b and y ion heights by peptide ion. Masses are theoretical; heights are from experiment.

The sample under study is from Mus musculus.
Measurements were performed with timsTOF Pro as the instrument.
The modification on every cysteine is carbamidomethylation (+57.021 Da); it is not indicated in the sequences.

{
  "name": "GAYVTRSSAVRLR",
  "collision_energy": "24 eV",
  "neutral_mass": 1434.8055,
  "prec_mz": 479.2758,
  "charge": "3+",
  "productMz": [391.198, 472.791, 492.245, 523.315, 572.849, 574.812, 631.354, 654.381, 735.378, 788.474],
  "y": [81, 76, 26, 83, 96, 100, 54, 71, 32, 59],
  "label": ["b4", "y8^2", "b5", "y9^2", "y10^2", "b11^2", "b12^2", "y11^2", "b7", "y7"]
}

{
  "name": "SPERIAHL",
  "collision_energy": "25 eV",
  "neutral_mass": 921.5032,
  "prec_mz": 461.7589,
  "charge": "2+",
  "productMz": [314.135, 340.198, 453.282, 470.236, 583.320, 609.383, 654.357, 738.426, 791.416, 835.478],
  "y": [21, 22, 16, 18, 30, 18, 100, 16, 36, 12],
  "label": ["b3", "y3", "y4", "b4", "b5", "y5", "b6", "y6", "b7", "y7"]
}

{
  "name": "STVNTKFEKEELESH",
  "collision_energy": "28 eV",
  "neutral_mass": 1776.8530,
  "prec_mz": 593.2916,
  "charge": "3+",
  "productMz": [372.151, 402.198, 485.235, 500.733, 574.267, 614.278, 631.341, 647.320, 688.838, 743.321, 745.860, 778.409, 795.394, 845.918, 871.416, 907.452, 1000.458],
  "y": [79, 53, 25, 9, 56, 21, 57, 73, 48, 44, 100, 61, 57, 80, 62, 26, 26],
  "label": ["y3", "b4", "y4", "y8^2", "y9^2", "y5", "b6", "b11^2", "y11^2", "y6", "y12^2", "b7", "y13^2", "y14^2", "y7", "b8", "y8"]
}

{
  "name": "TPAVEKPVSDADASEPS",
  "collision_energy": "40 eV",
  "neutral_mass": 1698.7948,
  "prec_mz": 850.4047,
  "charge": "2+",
  "productMz": [332.145, 369.213, 490.214, 498.256, 605.241, 626.351, 676.278, 723.404, 791.305, 822.472, 878.337, 909.504, 1024.531, 1095.568],
  "y": [88, 95, 100, 41, 67, 69, 58, 21, 65, 35, 29, 65, 10, 35],
  "label": ["y3", "b4", "y5", "b5", "y6", "b6", "y7", "b7", "y8", "b8", "y9", "b9", "b10", "b11"]
}

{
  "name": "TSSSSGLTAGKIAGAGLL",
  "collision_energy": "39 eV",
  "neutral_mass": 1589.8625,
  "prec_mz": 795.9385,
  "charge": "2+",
  "productMz": [302.207, 363.151, 373.245, 430.266, 450.183, 501.303, 507.205, 614.387, 620.289, 721.336, 742.482, 792.373, 799.504, 870.541, 971.588, 977.490, 1084.672, 1090.574],
  "y": [47, 84, 53, 55, 73, 64, 81, 34, 95, 69, 37, 19, 100, 58, 46, 19, 64, 55],
  "label": ["y3", "b4", "y4", "y5", "b5", "y6", "b6", "y7", "b7", "b8", "y8", "b9", "y9", "y10", "y11", "b11", "y12", "b12"]
}

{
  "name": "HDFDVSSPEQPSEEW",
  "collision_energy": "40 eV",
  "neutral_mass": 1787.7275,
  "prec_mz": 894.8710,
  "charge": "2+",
  "productMz": [334.140, 400.162, 463.182, 515.188, 614.257, 647.267, 701.289, 775.326, 788.321, 885.374, 1001.421, 1014.416, 1088.453],
  "y": [27, 28, 58, 42, 33, 100, 36, 27, 65, 15, 42, 53, 6],
  "label": ["y2", "b3", "y3", "b4", "b5", "y5", "b6", "y6", "b7", "b8", "y8", "b9", "y9"]
}

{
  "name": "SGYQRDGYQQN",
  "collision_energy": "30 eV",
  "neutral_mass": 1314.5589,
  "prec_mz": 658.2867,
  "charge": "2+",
  "productMz": [308.124, 389.178, 436.183, 552.241, 592.284, 609.263, 707.311, 724.290, 764.332, 880.391, 927.396, 1008.449, 1055.454],
  "y": [63, 77, 60, 63, 57, 34, 65, 38, 13, 56, 100, 12, 95],
  "label": ["b3", "y3", "b4", "y4", "b5", "y5", "b6", "y6", "b7", "y7", "b8", "y8", "b9"]
}

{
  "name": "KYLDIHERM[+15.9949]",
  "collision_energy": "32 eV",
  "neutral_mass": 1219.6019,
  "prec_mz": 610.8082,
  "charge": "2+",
  "productMz": [405.250, 451.197, 520.277, 588.256, 701.340, 816.367, 899.462, 929.451, 1092.514],
  "y": [76, 54, 67, 100, 75, 69, 35, 84, 12],
  "label": ["b3", "y3", "b4", "y4", "y5", "y6", "b7", "y7", "y8"]
}

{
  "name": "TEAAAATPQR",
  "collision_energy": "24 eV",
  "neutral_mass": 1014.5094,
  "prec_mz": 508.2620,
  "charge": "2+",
  "productMz": [302.135, 400.230, 444.209, 501.278, 572.315, 643.352, 714.389, 785.426],
  "y": [48, 85, 83, 100, 60, 31, 92, 42],
  "label": ["b3", "y3", "b5", "y4", "y5", "y6", "y7", "y8"]
}

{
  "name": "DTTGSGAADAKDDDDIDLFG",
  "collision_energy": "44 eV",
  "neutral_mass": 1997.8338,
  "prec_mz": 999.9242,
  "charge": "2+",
  "productMz": [336.192, 451.219, 519.205, 564.303, 590.242, 661.279, 679.330, 776.306, 847.343],
  "y": [40, 44, 28, 47, 100, 75, 10, 40, 30],
  "label": ["y3", "y4", "b6", "y5", "b7", "b8", "y6", "b9", "b10"]
}